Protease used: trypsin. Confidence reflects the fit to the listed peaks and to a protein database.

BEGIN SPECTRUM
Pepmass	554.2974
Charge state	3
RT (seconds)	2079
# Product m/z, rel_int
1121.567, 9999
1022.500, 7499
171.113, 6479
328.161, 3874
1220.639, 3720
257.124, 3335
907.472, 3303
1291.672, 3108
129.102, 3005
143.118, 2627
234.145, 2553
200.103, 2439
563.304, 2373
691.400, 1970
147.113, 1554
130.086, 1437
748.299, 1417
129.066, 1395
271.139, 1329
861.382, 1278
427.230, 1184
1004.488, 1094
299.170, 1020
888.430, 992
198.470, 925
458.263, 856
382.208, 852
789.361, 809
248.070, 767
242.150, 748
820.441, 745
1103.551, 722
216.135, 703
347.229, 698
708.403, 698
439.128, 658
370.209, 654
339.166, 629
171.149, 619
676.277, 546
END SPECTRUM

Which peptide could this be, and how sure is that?
1. IGAQAVVDSEKSEISK 99%

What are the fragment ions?
int GA 129.07 | y1-H2O 129.10 | y1-NH3 130.09 | a2 143.12 | y1 147.11 | b2 171.11 | int AQ 200.10 | y2-H2O 216.14 | y2 234.15 | b3 242.15 | int GAQ 257.12 | int AQA 271.14 | int QAV 299.17 | int GAQA 328.16 | y3 347.23 | b4 370.21 | y4-H2O 458.26 | y5 563.30 | y6 691.40 | y7 820.44 | y8 907.47 | y9-H2O 1004.49 | y9 1022.50 | y10-H2O 1103.55 | y10 1121.57 | y11 1220.64 | y12 1291.67